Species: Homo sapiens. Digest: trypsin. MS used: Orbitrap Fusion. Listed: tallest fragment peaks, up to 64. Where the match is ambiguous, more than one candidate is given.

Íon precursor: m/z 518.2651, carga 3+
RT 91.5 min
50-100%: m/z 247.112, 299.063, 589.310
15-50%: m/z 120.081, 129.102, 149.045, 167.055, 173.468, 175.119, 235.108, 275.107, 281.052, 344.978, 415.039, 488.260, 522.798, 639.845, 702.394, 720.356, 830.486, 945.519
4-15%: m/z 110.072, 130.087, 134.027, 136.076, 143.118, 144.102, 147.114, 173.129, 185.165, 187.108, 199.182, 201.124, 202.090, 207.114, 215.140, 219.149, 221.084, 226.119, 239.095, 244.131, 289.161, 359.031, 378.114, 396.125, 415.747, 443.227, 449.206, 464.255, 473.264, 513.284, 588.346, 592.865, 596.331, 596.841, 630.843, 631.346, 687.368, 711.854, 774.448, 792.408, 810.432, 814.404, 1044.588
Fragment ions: {"175.12": "y1", "289.16": "y2", "488.26": "y4", "589.31": "y5", "702.39": "y6", "830.49": "y7", "415.75": "y7^2", "945.52": "y8", "473.26": "y8^2", "1044.59": "y9", "522.80": "y9^2", "596.33": "y10^2", "639.85": "y11^2", "720.36": "y12^2", "275.11": "b2", "464.26": "y8-H2O^2", "630.84": "y11-H2O^2", "247.11": "a2", "207.11": "internal SF-CO", "215.14": "internal LT", "235.11": "internal SF", "244.13": "internal DK", "378.11": "internal C[Carboxymethyl]SF-H2O", "396.13": "internal C[Carboxymethyl]SF", "449.21": "internal SFVD", "120.08": "imm F", "631.35": "y11-H2O^2 13C"}
Putative peptide: LC[Carboxymethyl]SFVDKLTAQNR - very strong
Mods: carboxymethylation on C2; Matched intensity: 52%; Observed mass: 1551.773 Da; Order not shown by the fragments: A10-Q11